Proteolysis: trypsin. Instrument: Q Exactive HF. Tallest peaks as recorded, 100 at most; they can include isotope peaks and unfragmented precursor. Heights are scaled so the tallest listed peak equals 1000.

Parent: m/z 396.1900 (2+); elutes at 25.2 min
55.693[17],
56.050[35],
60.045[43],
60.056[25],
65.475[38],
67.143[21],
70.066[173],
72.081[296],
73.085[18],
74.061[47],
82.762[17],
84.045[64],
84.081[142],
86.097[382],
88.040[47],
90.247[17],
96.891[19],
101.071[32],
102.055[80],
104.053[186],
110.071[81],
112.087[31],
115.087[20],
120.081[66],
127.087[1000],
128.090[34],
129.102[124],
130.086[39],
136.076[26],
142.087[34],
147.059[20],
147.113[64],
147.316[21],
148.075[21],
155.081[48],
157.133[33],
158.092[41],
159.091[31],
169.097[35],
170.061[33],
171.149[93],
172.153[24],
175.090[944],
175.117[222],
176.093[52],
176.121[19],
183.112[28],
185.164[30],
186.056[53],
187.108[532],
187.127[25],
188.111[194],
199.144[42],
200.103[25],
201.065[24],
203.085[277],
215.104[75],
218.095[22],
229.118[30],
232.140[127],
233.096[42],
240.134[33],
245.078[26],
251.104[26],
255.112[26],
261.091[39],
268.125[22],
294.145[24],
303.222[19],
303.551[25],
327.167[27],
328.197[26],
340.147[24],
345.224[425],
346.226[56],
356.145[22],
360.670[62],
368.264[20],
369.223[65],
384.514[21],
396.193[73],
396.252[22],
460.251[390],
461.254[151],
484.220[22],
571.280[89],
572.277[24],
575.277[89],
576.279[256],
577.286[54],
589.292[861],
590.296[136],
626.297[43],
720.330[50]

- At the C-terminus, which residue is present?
  R (arginine).

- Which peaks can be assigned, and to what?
  175.117	y1
232.140	y2
345.224	y3
460.251	y4
589.292	y5
720.330	y6
360.670	y6 2+
203.085	b2
158.092	y1-NH3
328.197	y3-NH3
571.280	y5-H2O
175.090	a2
229.118	internal-DL
233.096	internal-ME-CO
245.078	internal-ED
261.091	internal-ME
84.045	E-H2O immonium
86.097	L/I immonium
88.040	D immonium
102.055	E immonium
104.053	M immonium
112.087	R-NH3 immonium
176.093	a2 iso1
176.121	y1 iso1
346.226	y3 iso1
461.254	y4 iso1
590.296	y5 iso1

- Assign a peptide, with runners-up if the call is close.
  1. AMEDLGR 99%

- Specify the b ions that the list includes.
  b2.

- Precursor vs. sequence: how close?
  That is an error of +1.4 ppm, since the calculated m/z is 396.1894.

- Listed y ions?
  y1, y2, y3, y4, y5 and y6.